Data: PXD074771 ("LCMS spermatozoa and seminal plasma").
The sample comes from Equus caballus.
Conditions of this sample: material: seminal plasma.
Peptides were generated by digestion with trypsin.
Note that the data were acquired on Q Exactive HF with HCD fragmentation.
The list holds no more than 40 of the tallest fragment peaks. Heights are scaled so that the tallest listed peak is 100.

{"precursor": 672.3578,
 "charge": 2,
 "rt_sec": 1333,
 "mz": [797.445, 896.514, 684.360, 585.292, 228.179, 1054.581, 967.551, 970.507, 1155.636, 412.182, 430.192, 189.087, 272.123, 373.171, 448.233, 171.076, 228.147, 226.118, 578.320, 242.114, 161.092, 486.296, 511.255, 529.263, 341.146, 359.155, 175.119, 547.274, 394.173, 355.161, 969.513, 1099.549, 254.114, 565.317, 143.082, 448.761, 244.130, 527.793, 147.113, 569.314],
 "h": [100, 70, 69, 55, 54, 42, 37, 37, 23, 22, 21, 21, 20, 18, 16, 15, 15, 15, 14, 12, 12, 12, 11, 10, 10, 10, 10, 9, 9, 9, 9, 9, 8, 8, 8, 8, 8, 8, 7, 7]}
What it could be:
  STTSAVIVHC(+57.02)LR 99%
Mods: carbamidomethylation on C10 | Calculated mass: 1342.7027 Da | Share of listed intensity explained: 67% | Backbone bonds with an ion: 9 of 11 | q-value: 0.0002 | Protein match: Carboxylic ester hydrolase (LOC100050764, A0A3Q2H8G8) | Protein positions: 285-296 | Protein's organism: Equus caballus | Neutral mass: 1342.701 Da | Order not fixed by the main ion series: S1-T2, C10-L11
Peak labels: a2 at 161.092; b2-H2O at 171.076; y1 at 175.119; b2 at 189.087; b3-H2O at 272.123; b4-H2O at 359.155; b5-H2O at 430.192; y3 at 448.233; y7++ at 448.761; y9++ at 527.793; b6-H2O at 529.263; b6 at 547.274; y10-H2O++ at 569.314; y10++ at 578.320; y4 at 585.292; y5 at 684.360; y6 at 797.445; y7 at 896.514; y8 at 967.551; y9 at 1054.581; y10 at 1155.636